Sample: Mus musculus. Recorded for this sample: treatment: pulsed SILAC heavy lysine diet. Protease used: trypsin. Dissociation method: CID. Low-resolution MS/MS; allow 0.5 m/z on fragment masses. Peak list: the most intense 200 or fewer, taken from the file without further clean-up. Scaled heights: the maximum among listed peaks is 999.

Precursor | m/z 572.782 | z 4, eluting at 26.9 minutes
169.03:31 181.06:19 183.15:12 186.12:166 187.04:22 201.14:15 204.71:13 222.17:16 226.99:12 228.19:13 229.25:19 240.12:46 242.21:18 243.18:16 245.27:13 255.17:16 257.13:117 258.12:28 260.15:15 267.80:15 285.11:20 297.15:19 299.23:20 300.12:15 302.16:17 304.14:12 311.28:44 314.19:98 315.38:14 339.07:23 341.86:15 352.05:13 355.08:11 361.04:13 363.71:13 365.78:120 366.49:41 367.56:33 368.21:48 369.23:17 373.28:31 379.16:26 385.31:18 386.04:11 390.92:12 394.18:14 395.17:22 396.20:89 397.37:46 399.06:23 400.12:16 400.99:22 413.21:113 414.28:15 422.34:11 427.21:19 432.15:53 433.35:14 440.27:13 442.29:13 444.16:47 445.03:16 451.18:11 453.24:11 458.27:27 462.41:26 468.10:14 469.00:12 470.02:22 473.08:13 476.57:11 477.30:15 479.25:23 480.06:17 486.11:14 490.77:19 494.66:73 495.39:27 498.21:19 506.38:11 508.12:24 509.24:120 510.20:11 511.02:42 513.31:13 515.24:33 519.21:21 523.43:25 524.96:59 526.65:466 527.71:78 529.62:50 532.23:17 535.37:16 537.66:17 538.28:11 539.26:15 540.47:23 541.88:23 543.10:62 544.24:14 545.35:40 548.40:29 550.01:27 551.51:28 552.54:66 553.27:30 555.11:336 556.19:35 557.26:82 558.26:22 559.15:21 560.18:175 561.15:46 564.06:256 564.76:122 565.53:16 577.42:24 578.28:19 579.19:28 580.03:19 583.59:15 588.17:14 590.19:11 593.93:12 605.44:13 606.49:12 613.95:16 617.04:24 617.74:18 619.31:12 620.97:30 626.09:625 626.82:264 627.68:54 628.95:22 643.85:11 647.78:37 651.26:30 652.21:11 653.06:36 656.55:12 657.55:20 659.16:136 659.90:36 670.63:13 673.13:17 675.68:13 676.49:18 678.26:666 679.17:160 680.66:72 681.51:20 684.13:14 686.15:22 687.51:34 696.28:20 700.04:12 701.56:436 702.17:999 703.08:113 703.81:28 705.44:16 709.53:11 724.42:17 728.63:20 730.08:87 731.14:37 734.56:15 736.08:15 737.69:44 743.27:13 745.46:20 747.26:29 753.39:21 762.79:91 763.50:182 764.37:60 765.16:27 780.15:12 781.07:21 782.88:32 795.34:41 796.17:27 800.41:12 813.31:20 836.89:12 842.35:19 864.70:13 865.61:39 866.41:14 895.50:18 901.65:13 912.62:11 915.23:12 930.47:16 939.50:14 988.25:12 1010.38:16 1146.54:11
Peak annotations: y4+ at 432.15, y7+ +P[+15.9949]GK at 730.08, y7++ at 365.78, y16++ at 762.79, y16+++ at 509.24, y19+++ +M[+15.9949]GF at 626.09, y20+++ +V at 659.16, y21+++ +G at 678.26, y22+++ +A at 702.17, b2+ +GQ at 186.12, b3+ +A at 257.13, b4+ +G at 314.19, b5+ +V at 413.21, b5-NH3+ at 396.20, b6+ or y5+ at 560.18, y12-NH3++ or y12-H2O++ at 564.76, b5+ isotope at 414.28, y7+ isotope at 731.14
Proposed peptide: GQAGVM[+15.9949]GFPGPKGTAGEP[+15.9949]GKAGER - 60% / something else - 40%
Precursor neutral mass: 2287.099 Da